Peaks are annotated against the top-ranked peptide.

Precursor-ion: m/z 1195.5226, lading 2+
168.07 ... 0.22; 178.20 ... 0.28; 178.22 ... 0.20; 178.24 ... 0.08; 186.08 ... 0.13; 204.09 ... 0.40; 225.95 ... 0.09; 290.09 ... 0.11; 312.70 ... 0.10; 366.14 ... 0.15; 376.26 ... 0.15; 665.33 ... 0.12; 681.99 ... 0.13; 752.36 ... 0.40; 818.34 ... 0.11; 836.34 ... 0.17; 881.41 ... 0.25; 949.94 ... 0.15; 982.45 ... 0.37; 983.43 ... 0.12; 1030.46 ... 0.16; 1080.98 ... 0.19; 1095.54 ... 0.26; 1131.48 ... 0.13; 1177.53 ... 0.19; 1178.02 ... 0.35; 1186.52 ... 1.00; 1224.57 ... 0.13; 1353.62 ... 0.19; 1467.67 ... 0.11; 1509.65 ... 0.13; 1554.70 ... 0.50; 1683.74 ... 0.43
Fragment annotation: y3 (376.26); y5 (665.33); y6 (752.36); b7-H2O (818.34); b7 (836.34); y7 (881.41); y16++ (949.94); y8 (982.45); y9 (1095.54); precursor-H2O++ (1186.52); y10 (1224.57); y11 (1353.62); y12 (1467.67); b13 (1509.65); y13 (1554.70); y14 (1683.74)
Ranked matches:
- ETTC[+57.0215]SKESNEELTESC[+57.0215]ETKK 99%
PTMs: carbamidomethylation on C4 and carbamidomethylation on C16; Calculated mass: 2389.0261 Da; Precursor error: +1.9 ppm; Share of listed intensity explained: 60%; Protein: Cystatin kininogen-type domain-containing protein (KNG1, G7MK69); Position in protein: 325-344; Taxon: Macaca mulatta; Precursor neutral mass: 2389.031 Da; Residues the ladder does not order: E1-C4, S5-K6, C16-E17, T18-K20

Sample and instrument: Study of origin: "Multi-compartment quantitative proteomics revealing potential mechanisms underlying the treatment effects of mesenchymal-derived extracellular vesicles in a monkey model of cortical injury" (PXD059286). Derived from Macaca mulatta. Recorded for this sample: material: depleted plasma; health: cortical injury of primary motor cortex; time: 14 days after injury (before second infusion). The peptides result from digestion with trypsin. MS2 spectra: HCD, acquired on Orbitrap Fusion Lumos.